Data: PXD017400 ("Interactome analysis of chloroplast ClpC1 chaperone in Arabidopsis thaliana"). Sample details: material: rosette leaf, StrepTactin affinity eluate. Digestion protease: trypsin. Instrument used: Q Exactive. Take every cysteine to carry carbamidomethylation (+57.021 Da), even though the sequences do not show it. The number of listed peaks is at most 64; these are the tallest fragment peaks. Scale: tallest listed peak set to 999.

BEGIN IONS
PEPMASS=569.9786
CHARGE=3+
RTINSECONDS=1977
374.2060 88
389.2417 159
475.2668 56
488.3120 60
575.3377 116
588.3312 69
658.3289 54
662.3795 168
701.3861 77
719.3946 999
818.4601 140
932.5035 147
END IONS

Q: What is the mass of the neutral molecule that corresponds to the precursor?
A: The neutral mass is 1706.914 Da, from (m/z − 1.00728) × 3.

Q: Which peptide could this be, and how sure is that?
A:
- TLLIM(+15.99)TSNVGSSVIEK, 99%

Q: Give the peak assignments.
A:
389.2417  y3
488.3120  y4
575.3377  y5
588.3312  b5
662.3795  y6
701.3861  y7-H2O
719.3946  y7
818.4601  y8
932.5035  y9